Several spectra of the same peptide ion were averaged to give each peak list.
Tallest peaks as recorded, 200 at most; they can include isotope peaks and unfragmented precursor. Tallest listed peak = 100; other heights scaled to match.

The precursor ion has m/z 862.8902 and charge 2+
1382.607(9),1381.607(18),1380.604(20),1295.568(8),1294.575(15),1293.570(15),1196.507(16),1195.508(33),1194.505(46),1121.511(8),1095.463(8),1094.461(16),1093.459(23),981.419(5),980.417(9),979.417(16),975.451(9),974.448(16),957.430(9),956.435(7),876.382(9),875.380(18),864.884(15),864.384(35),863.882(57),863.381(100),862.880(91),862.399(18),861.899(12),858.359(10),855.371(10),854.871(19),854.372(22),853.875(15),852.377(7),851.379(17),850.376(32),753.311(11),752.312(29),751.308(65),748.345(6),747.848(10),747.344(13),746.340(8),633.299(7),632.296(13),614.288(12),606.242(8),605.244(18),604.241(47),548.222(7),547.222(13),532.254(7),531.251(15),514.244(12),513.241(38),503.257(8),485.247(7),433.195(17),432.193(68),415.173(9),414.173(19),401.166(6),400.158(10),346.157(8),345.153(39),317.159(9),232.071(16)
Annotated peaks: parent^2+i at 863.38, parent^2 at 862.88, y6 at 751.31, parent^2+2i at 863.88, y5 at 604.24, y10 at 1194.51, b3 at 345.15, b5-18 at 513.24, parent^2+3i at 864.38, y10+i at 1195.51, y7 at 850.38, y6+i at 752.31, y9 at 1093.46, parent-17^2 at 854.37, y12 at 1380.60, b4-18 at 414.17, parent-17^2+i at 854.87, y5+i at 605.24, b8 at 875.38, y12+i at 1381.61, y7+i at 851.38, internal-EVFG at 433.20, b2 at 232.07, y8 at 979.42, y9+i at 1094.46, b9 at 974.45, y10+2i at 1196.51, b5 at 531.25, b12+i at 1294.58, b12 at 1293.57, parent-18^2 at 853.88, y4 at 547.22, b6 at 632.30, y13^2 at 747.34, b5-18+i at 514.24, b6-18 at 614.29, y6+2i at 753.31, y13^2+i at 747.85, parent-17^2+2i at 855.37, b8-17 at 858.36, y8+i at 980.42, a3 at 317.16, b9+i at 975.45, b9-17 at 957.43, y12+2i at 1382.61, b4-18+i at 415.17, b8+i at 876.38, b3+i at 346.16, a5 at 503.26, y5+2i at 606.24, b12+2i at 1295.57, y9+2i at 1095.46, b10 at 1121.51, b7 at 746.34, b9-18 at 956.44, b6+i at 633.30, y4+i at 548.22, y7+2i at 852.38, b5+i at 532.25, y13^2+2i at 748.35, y8+2i at 981.42
Peptide matches:
1. C[Carbamidomethyl]AISVTNEVFGDPC[Carbamidomethyl]R: high, 99%
Modifications: carbamidomethylation on C1 and carbamidomethylation on C14
Calculated monoisotopic mass: 1723.7658 Da

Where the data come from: The sample was obtained from Zea mays. Tandem mass spectra were obtained by CID.